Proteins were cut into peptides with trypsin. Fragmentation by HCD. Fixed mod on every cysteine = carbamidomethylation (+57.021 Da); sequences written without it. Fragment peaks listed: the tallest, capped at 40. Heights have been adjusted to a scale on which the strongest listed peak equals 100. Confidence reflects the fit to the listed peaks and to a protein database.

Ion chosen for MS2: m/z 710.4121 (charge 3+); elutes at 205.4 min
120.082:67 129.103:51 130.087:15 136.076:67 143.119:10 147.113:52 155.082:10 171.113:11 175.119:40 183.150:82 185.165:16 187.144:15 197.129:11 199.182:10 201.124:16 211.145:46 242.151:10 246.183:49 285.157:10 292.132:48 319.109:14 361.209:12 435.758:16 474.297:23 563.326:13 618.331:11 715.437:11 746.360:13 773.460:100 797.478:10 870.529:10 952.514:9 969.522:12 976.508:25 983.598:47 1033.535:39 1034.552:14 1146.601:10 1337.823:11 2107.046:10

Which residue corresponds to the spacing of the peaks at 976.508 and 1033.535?
The gap is 57.027, which matches glycine (G), residue mass 57.021.

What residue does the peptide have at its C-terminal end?
The residue is lysine (K).

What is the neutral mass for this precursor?
A neutral mass of 2128.214 Da follows from (m/z − 1.00728) × 3.

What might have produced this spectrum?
{"LPPGPTPLPIIGNM[+15.9949]LQIDVK": 0.99}

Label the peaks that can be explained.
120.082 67 ?
129.103 51 y1-H2O
130.087 15 y1-NH3
136.076 67 ?
143.119 10 int IG-CO
147.113 52 y1
155.082 10 int PG
171.113 11 int IG
175.119 40 ?
183.150 82 a2
185.165 16 ?
187.144 15 ?
197.129 11 ?
199.182 10 ?
201.124 16 ?
211.145 46 b2
242.151 10 int LQ
246.183 49 y2
285.157 10 int IGN
292.132 48 ?
319.109 14 int GNM[+15.9949]
361.209 12 y3
435.758 16 ?
474.297 23 y4
563.326 13 b6
618.331 11 ?
715.437 11 y6
746.360 13 ?
773.460 100 b8
797.478 10 ?
870.529 10 ?
952.514 9 ?
969.522 12 ?
976.508 25 y8
983.598 47 b10
1033.535 39 y9
1034.552 14 ?
1146.601 10 ?
1337.823 11 ?
2107.046 10 ?